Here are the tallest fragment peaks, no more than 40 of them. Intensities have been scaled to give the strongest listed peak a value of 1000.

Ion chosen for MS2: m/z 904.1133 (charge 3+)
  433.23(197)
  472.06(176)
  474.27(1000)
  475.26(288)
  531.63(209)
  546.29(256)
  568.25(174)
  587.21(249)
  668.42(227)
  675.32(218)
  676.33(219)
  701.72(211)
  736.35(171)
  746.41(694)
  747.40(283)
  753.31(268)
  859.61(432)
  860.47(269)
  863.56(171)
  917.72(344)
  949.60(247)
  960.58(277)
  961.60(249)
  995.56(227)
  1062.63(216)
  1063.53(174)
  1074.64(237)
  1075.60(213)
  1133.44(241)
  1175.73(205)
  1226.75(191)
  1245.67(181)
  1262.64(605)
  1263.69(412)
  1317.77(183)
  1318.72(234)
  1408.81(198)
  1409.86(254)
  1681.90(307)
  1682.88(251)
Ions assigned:
  474.27 b5-H2O
  746.41 y6
  1262.64 y11
  859.61 y7
  1263.69 y11 iso1
  917.72 b18-H2O++
  475.26 b5-H2O iso1
  747.40 y6 iso1
  960.58 y8
  860.47 y7 iso1
  753.31 b7
  546.29 y4
  949.60 b9
  1074.64 y9
  668.42 b13++
  675.32 y5
  1062.63 b10
  1175.73 y10
  433.23 y3
  1245.67 y11-NH3
  1063.53 b10 iso1
  736.35 b7-NH3
Call: YAGISM(ox)NPVLADSISTNTIAELEER
Estimated confidence: 99%
Not ruled out: -
PTMs: oxidation on M6; Calculated mass: 2709.3167 Da; Matched intensity: 65%; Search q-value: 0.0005; From protein: Penicillin-binding protein 2 (Ccel_2560, B8I6C3); Residues: 182-206; Organism: Ruminiclostridium cellulolyticum; Observed mass: 2709.318 Da; Residues whose order the peaks leave open: Y1-N7, P8-V9, A11-S13, E23-R25

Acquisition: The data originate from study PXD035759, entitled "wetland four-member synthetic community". Sample details: organism: Ruminiclostridium cellulolyticum + Desulfovibrio vulgaris + Methanospirillum hungatei + Methanosaeta concilii; strain: H10 + Hildenborough + JF-1 + GP6; material: cells (quad-culture cell pellet); medium: modified VM medium with 10 g/L cellulose. The enzyme used for digestion was trypsin. Fragmentation by HCD; spectra measured on LTQ Orbitrap Elite. Fragments were measured at unit resolution, so match them within 0.5 m/z.